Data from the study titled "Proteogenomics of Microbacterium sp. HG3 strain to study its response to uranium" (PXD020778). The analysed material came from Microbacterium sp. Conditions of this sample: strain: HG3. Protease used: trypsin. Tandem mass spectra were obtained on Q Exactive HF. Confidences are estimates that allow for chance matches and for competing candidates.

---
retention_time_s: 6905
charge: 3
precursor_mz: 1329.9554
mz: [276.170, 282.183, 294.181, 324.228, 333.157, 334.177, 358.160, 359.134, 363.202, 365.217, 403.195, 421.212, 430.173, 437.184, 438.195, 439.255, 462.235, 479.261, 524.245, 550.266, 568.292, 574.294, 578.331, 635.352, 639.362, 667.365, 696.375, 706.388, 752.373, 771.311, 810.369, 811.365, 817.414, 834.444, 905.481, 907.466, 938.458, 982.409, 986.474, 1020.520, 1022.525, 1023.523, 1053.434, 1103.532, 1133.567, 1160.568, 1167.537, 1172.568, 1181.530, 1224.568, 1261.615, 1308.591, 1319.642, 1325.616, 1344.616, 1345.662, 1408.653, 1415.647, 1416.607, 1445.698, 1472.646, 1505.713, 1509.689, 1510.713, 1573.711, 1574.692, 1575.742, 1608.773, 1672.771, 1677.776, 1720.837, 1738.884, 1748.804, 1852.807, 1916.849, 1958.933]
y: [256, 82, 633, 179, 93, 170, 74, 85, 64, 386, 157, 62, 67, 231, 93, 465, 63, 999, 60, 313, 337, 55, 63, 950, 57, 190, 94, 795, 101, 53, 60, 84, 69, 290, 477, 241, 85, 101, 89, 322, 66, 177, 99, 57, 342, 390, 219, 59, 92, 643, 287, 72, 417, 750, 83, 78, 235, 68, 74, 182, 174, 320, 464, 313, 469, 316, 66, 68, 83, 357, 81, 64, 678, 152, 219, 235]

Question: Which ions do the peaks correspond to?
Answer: [(294.181, "y2 +FK"), (365.217, "y3 +A"), (479.261, "y4 +N"), (578.331, "y5 +V"), (635.352, "y6 +G"), (706.388, "y7 +A"), (834.444, "y8 +Q"), (905.481, "y9 +A"), (1020.520, "y10 +D"), (1167.537, "y11 +M(ox)"), (1224.568, "y12 +G"), (1325.616, "y13 +T"), (1472.646, "y14 +M(ox)"), (1573.711, "y15 +T"), (1672.771, "y16 +V"), (1916.849, "y18 +DE"), (334.177, "b3 +GYI"), (421.212, "b4 +S"), (696.375, "b6 +FK"), (907.466, "b8 +PN"), (1133.567, "b10 +PE"), (1319.642, "b11 +W"), (1505.713, "b12 +W"), (1677.776, "b14 +GD"), (1748.804, "b15 +A"), (1958.933, "b17 +PL"), (276.170, "y2-H2O"), (462.235, "y4-NH3"), (817.414, "y8-NH3"), (1160.568, "y12-CH4SO"), (1261.615, "y13-CH4SO"), (1308.591, "y13-NH3"), (1408.653, "y14-CH4SO"), (1608.773, "y16-CH4SO"), (403.195, "b4-H2O"), (550.266, "b5-H2O"), (282.183, "internal-APL"), (324.228, "internal-PLL"), (333.157, "internal-NAF"), (358.160, "internal-LDE"), (359.134, "internal-WGD"), (363.202, "internal-SFK"), (430.173, "internal-WGDA"), (439.255, "internal-PLLD"), (667.365, "internal-PLLDEV"), (771.311, "internal-PEWWGD")]

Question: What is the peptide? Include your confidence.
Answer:
  GYISFKPNPEWWGDAPLLDEVTM(ox)TGM(ox)DAQAGVNAFK (99%)

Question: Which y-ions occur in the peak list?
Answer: y2, y3, y4, y5, y6, y7, y8, y9, y10, y11, y12, y13, y14, y15, y16 and y18.